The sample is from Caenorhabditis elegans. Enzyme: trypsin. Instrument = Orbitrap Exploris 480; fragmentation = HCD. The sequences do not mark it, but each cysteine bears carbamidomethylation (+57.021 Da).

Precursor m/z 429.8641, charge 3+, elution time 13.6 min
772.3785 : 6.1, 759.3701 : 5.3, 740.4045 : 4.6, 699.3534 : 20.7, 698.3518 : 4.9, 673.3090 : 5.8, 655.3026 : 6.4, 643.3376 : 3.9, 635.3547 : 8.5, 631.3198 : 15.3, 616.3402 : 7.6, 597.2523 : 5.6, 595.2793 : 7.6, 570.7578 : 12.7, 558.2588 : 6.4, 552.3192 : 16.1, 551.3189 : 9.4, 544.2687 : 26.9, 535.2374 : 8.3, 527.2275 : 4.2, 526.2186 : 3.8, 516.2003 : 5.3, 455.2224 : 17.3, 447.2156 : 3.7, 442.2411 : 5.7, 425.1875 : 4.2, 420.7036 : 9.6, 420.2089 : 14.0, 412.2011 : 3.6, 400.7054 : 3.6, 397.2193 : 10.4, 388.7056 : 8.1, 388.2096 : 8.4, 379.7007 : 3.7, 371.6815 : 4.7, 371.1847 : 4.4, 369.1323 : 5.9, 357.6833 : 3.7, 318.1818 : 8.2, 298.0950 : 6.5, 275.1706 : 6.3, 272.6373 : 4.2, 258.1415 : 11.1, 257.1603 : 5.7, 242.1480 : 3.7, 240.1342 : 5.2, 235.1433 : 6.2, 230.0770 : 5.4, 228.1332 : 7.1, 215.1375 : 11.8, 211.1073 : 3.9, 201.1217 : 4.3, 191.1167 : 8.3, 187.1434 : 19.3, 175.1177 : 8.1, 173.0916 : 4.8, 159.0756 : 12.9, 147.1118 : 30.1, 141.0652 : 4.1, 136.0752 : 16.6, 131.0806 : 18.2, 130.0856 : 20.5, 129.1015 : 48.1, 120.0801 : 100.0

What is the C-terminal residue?
K, that is, lysine.

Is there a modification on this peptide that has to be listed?
No reportable modification.

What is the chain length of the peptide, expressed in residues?
11 residues.

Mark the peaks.
147.11 = y1 | 447.22 = y4 | 544.27 = y5 | 272.64 = y5^2 | 673.31 = y6 | 772.38 = y7 | 455.22 = y8^2 | 535.24 = y9^2 | 570.76 = y10^2 | 516.20 = b4 | 129.10 = y1-H2O | 130.09 = y1-NH3 | 258.14 = y2-H2O | 655.30 = y6-H2O | 597.25 = b5-H2O | 191.12 = a2 | 369.13 = int ACH | 120.08 = F immonium

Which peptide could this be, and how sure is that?
FACHVEPGNEK, probability 0.99

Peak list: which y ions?
y1, y4, y5, y6, y7, y8, y9 and y10.

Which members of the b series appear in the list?
b4.

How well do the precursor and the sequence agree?
The computed m/z is 429.8644; the error is therefore -0.7 ppm.

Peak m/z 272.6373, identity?
The ion y5^2 accounts for m/z 272.6373: the last 5 residues (PGNEK), charge 2+.